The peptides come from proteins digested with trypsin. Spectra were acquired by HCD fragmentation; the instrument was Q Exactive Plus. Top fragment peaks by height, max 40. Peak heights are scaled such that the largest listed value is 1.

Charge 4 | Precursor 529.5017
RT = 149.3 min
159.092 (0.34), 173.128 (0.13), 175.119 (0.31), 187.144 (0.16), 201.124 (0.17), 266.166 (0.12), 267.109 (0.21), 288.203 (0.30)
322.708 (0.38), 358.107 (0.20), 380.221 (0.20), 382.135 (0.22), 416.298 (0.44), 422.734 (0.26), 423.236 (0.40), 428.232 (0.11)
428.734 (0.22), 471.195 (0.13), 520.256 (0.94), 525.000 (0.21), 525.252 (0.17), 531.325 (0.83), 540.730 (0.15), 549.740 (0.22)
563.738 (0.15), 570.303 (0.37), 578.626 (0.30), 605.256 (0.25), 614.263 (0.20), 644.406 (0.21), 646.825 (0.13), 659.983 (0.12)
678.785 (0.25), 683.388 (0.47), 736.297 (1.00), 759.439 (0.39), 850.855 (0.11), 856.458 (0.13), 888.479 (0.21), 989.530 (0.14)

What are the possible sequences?
1. HEDDRTWWTEDLDKLR (99%)

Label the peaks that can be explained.
Imm-W (159.09); y1 (175.12); y4²⁺ (266.17); b2 (267.11); y2 (288.20); y5²⁺ (322.71); y6²⁺ (380.22); b3 (382.14); y3 (416.30); parent-H2O⁴⁺ (525.00); parent-NH3⁴⁺ (525.25); y4 (531.33); b8²⁺ (563.74); y13³⁺ (578.63); b9-H2O²⁺ (605.26); b9²⁺ (614.26); y5 (644.41); y15³⁺ (659.98); b10²⁺ (678.79); b11²⁺ (736.30); y6 (759.44); y7 (888.48); y8 (989.53)

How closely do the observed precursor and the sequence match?
Theoretical m/z = 529.5027, thus error = -1.9 ppm.

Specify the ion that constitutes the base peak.
The peak at m/z 736.297 belongs to b11²⁺, i.e. the first 11 residues (HEDDRTWWTED), charge 2+.

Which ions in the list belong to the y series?
y1, y2, y3, y4, y5, y6, y7, y8, y13 and y15.